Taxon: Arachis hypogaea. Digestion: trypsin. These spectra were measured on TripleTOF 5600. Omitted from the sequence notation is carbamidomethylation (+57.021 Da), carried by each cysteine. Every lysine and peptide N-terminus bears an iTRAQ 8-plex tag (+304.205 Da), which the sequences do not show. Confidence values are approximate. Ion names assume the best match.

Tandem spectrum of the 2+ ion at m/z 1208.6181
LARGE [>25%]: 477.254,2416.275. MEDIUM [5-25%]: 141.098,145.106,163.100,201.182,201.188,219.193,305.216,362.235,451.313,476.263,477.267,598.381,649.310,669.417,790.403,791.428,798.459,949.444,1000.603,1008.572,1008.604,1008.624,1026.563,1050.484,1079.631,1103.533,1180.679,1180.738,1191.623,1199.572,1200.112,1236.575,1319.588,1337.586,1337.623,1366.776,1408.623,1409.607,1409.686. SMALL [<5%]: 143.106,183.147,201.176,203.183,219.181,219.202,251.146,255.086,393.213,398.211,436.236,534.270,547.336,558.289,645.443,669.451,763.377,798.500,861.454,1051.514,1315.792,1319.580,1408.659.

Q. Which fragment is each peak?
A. 649.310: b4 | 451.313: y1 | 1200.112: precursor-NH3 2+ | 1408.623: b11 | 477.267: b2 | 949.444: b6 | 362.235: b1 | 598.381: y2 | 1008.604: y6 | 669.417: y3 | 1180.679: y8 | 1366.776: y10 | 1337.586: b10 | 1079.631: y7 | 798.459: y4 | 1050.484: b7 | 558.289: internal PIEAF | 1319.580: b10-H2O

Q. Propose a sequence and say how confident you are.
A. GDGDNWTADTAPIEAFK (confidence 0.99)

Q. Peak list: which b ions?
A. b1, b2, b4, b6, b7, b10 and b11.

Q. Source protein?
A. Lipoxygenase (Ahy_B09g095845, A0A444XH89), residues 796 to 812 (shared; other genes: 2).